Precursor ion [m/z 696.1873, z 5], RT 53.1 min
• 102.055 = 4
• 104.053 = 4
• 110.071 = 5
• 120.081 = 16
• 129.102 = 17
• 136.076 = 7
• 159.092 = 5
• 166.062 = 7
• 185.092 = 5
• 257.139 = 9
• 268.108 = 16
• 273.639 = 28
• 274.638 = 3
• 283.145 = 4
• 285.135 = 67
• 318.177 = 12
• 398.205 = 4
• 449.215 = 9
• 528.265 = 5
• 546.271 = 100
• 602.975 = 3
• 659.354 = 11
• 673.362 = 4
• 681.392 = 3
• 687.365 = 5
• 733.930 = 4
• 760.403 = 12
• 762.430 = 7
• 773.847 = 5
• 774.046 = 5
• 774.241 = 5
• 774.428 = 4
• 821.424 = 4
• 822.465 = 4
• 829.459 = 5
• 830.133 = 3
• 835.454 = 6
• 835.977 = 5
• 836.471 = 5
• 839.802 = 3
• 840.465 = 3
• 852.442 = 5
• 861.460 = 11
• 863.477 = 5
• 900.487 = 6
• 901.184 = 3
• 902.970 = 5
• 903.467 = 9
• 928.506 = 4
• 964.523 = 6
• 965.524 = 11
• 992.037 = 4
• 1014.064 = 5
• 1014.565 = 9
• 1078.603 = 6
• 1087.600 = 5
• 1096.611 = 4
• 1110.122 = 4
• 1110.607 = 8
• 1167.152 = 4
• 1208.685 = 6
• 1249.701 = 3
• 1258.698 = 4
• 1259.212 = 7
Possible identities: {"FHPSVNLGILKFLGFEQVFKNSLTTLPMGGGK": "90%"}
Modifications: none | Elemental formula: C163H254N40O42S | Error: +8.9 ppm | Explained intensity: 70% | Backbone bonds with an ion: 20 of 31 | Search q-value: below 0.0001 | Measured neutral mass: 3475.900 Da
Peak labels:
• 102.055 = 4 "imm E"
• 104.053 = 4 "imm M"
• 110.071 = 5 "imm H"
• 120.081 = 16 "imm F"
• 129.102 = 17 "y1-H2O"
• 136.076 = 7 "none"
• 159.092 = 5 "none"
• 166.062 = 7 "none"
• 185.092 = 5 "int. PS"
• 257.139 = 9 "a2"
• 268.108 = 16 "none"
• 273.639 = 28 "y6²⁺"
• 274.638 = 3 "none"
• 283.145 = 4 "none"
• 285.135 = 67 "b2"
• 318.177 = 12 "y4"
• 398.205 = 4 "b7²⁺"
• 449.215 = 9 "y5"
• 528.265 = 5 "none"
• 546.271 = 100 "y6"
• 602.975 = 3 "y17³⁺"
• 659.354 = 11 "y7"
• 673.362 = 4 "none"
• 681.392 = 3 "none"
• 687.365 = 5 "none"
• 733.930 = 4 "b13²⁺"
• 760.403 = 12 "y8"
• 762.430 = 7 "b14²⁺"
• 773.847 = 5 "none"
• 774.046 = 5 "none"
• 774.241 = 5 "none"
• 774.428 = 4 "none"
• 821.424 = 4 "none"
• 822.465 = 4 "none"
• 829.459 = 5 "none"
• 830.133 = 3 "none"
• 835.454 = 6 "none"
• 835.977 = 5 "b15²⁺"
• 836.471 = 5 "none"
• 839.802 = 3 "none"
• 840.465 = 3 "none"
• 852.442 = 5 "b8"
• 861.460 = 11 "y9"
• 863.477 = 5 "none"
• 900.487 = 6 "b16²⁺"
• 901.184 = 3 "none"
• 902.970 = 5 "none"
• 903.467 = 9 "none"
• 928.506 = 4 "none"
• 964.523 = 6 "b17²⁺"
• 965.524 = 11 "b9"
• 992.037 = 4 "none"
• 1014.064 = 5 "b18²⁺"
• 1014.565 = 9 "b18²⁺ isotope"
• 1078.603 = 6 "b10"
• 1087.600 = 5 "b19²⁺"
• 1096.611 = 4 "none"
• 1110.122 = 4 "none"
• 1110.607 = 8 "y31³⁺"
• 1167.152 = 4 "none"
• 1208.685 = 6 "b21²⁺"
• 1249.701 = 3 "none"
• 1258.698 = 4 "none"
• 1259.212 = 7 "none"

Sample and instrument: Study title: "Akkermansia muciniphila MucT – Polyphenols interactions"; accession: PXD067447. The sample was sourced from Akkermansia muciniphila ATCC BAA-835. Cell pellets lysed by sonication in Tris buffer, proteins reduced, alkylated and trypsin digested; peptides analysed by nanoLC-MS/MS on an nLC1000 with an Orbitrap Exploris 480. Experimental condition: strain: MucT (ATCC BAA-835); material: cells; medium: basal medium; treatment: vehicle control; time: 12 h. Digestion was done with trypsin. Fragmentation: HCD; instrument: Orbitrap Exploris 480.